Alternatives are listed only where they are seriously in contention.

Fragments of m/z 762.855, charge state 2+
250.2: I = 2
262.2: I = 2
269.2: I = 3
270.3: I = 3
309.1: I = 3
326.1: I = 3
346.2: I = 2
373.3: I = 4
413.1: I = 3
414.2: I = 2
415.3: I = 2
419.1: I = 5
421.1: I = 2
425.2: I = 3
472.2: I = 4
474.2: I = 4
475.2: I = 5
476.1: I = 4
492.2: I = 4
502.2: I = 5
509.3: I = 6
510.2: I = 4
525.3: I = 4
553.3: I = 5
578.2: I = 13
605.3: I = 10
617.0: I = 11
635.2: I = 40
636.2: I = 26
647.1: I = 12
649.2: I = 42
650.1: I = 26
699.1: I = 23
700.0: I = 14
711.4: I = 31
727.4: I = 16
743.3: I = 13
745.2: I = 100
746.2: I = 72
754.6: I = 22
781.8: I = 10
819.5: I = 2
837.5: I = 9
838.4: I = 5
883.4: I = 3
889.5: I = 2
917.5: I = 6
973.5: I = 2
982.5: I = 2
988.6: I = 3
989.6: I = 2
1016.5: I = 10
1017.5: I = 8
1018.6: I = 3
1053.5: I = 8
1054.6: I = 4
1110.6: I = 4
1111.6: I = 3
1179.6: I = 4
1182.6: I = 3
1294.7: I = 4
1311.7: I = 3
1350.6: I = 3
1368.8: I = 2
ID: [+57.0215]-REESESAAVYNGR (15%); or RE[+57.0215]ESESAAVYNGR (15%); or REESE[+57.0215]SAAVYNGR (10%)
The site of the modification is ambiguous.
Observed mass: 1523.695 Da
Matched peaks, assuming the first: 326.1 is b2-NH3 | 346.2 is y3 | 472.2 is b3 | 492.2 is y4-NH3 | 509.3 is y4 | 819.5 is y8-H2O | 837.5 is y8 | 838.4 is y8 13C | 889.5 is a8 | 917.5 is b8 | 988.6 is a9 | 1016.5 is b9 | 1017.5 is b9 13C | 1053.5 is y10 | 1054.6 is y10 13C | 1179.6 is b10 | 1182.6 is y11 | 1294.7 is y12-NH3 | 1311.7 is y12 | 1350.6 is b12

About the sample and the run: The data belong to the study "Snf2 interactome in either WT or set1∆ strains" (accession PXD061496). The specimen is from Saccharomyces cerevisiae. Sample details: material: Snf2-GFP affinity purification; extract: GFP nanobody pull-down, in-gel trypsin digest. Proteins were proteolysed with trypsin. Spectra were acquired on Orbitrap Fusion. The fragment scans are low resolution (about ±0.5 m/z).